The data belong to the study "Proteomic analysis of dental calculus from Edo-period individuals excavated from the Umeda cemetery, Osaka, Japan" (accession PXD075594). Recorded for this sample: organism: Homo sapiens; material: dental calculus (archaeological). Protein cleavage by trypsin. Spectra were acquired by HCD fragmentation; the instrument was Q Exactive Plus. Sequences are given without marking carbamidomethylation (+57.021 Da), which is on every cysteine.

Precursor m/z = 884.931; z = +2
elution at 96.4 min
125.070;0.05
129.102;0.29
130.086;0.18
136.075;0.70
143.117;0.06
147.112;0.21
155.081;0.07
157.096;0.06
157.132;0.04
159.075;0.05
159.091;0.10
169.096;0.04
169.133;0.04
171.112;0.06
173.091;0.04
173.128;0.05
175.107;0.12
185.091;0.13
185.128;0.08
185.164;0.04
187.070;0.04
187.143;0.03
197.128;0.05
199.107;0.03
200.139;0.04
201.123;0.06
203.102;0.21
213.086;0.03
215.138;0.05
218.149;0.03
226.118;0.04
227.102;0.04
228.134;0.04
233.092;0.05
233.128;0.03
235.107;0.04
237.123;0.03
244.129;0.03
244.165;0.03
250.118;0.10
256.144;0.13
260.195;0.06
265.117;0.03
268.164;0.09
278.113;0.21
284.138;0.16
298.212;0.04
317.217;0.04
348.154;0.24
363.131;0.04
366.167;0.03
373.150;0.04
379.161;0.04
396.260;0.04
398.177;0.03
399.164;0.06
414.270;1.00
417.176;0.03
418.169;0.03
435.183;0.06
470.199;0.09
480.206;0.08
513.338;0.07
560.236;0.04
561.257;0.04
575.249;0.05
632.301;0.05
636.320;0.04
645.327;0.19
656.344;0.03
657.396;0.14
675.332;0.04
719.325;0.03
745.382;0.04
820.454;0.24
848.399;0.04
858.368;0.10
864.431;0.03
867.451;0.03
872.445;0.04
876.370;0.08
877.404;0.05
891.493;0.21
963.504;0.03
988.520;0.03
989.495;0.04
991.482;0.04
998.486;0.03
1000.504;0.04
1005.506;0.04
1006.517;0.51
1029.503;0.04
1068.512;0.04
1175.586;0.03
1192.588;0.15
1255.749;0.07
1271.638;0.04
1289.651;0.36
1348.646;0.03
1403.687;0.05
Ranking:
  TTYNPWDAYGSVPGLK (prob. 99%)
Mods: none
Elemental formula: C82H117N19O25
Bond coverage: 13 of 15
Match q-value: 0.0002
Neutral mass: 1767.847 Da
Peak annotations: y4+ (414.27); immonium Y (136.08); y10+ (1006.52); y12+ (1289.65); y1-H2O+ (129.10); y8+ (820.45); b3-H2O+ (348.15); y9+ (891.49); int. YN (278.11); y1+ (147.11); b2+ (203.10); y12++ (645.33); y1-NH3+ (130.09); int. PW (284.14); y11+ (1192.59); y7+ (657.40); int. PW-CO (256.14); b2-H2O+ (185.09); a2+ (175.11); int. YN-CO (250.12); immonium W (159.09); int. PWDA (470.20); int. PGL (268.16); b4+ (480.21); y5+ (513.34); int. PG (155.08); y2+ (260.20); int. PWD (399.16); int. GL-CO (143.12); int. GL (171.11); y13+ (1403.69); int. VP (197.13); int. DA-CO (159.08); y3+ (317.22); int. TYN (379.16); y10-NH3+ (989.50); y12-H2O+ (1271.64); y12-H2O++ (636.32); int. AY (235.11); y4-H2O+ (396.26); int. GSV-H2O (226.12); int. DA (187.07); int. VP-CO (169.13); b5-NH3+ (560.24); int. WDA (373.15); int. TY (265.12); int. TY-CO (237.12); b3+ (366.17); int. GSV (244.13)